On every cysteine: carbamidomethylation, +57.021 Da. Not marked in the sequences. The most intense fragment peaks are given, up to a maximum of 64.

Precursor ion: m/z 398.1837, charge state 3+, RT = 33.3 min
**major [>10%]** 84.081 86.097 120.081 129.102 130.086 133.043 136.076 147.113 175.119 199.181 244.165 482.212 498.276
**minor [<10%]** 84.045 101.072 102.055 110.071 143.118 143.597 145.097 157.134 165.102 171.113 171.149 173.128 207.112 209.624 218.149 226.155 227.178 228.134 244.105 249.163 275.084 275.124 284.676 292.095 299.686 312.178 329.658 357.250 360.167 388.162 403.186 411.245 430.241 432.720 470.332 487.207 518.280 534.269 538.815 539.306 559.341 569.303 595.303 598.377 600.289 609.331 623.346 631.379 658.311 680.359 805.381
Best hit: CGGLFCSVHR
Match probability: 99%
Modifications: only the fixed ones | Monoisotopic mass: 1191.5277 Da | Precursor error: +1.3 ppm | Bond coverage: 7 of 9 | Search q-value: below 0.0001 | Protein's organism: Nasonia vitripennis | Observed mass: 1191.529 Da
Marked peaks:
  175.119 y1
  312.178 y2
  411.245 y3
  498.276 y4
  658.311 y5
  329.658 y5++
  805.381 y6
  403.186 y6++
  275.084 b3
  388.162 b4
  133.043 a1
  360.167 a4
  228.134 internal-GGL
  86.097 imm L/I
  110.071 imm H
  120.081 imm F

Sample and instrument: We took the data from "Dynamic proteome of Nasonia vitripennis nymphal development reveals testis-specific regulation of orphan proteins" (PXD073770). The biological material was derived from Nasonia vitripennis. Protein digestion was performed with trypsin. Analysis was carried out on Q Exactive HF.